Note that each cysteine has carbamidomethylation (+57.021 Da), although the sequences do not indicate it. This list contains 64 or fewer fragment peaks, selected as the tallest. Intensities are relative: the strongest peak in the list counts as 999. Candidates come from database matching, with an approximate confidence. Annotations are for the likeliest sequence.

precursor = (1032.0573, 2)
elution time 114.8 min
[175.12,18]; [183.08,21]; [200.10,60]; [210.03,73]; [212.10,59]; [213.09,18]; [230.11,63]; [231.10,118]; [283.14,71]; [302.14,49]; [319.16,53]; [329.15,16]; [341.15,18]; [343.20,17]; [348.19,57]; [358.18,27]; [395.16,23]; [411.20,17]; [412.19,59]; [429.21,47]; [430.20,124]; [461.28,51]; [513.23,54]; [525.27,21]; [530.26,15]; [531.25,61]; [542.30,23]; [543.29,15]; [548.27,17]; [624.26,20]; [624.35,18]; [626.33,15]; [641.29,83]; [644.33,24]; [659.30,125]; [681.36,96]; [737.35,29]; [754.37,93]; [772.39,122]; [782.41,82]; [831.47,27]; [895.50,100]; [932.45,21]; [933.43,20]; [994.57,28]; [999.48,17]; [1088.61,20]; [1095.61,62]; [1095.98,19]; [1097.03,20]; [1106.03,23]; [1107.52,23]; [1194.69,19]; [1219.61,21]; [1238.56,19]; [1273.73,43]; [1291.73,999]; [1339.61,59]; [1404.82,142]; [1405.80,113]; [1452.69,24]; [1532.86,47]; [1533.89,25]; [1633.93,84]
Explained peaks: {"y4": 348.19, "y5": 461.28, "y7": 681.36, "y8": 782.41, "y9": 895.50, "y10": 994.57, "y11": 1095.61, "y12": 1194.69, "y13": 1291.73, "y14": 1404.82, "y15": 1532.86, "y16": 1633.93, "b2": 231.10, "b3": 302.14, "b4": 430.20, "b5": 531.25, "b6": 659.30, "b7": 772.39, "y13-18": 1273.73, "b2-18": 213.09, "b4-18": 412.19, "b5-18": 513.23, "b6-18": 641.29, "b7-18": 754.37, "int(AQ)": 200.10, "int(QT-18)": 212.10, "int(QT)": 230.11, "int(EAQ)": 329.15, "int(TQI)": 343.20, "int(QTQ)": 358.18, "int(AQTQ)": 429.21}
Proposed sequence: TEAQTQIPVTVLTGYLGSGK
Conf.: 0.99
PTMs: none; Molecular formula: C91H151N23O31; Cleavages seen: 14 of 19; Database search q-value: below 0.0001; Order not shown by the fragments: T1-E2, G14-Y15, G17-K20

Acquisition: The proteins underwent trypsin digestion. Data acquired on Q Exactive.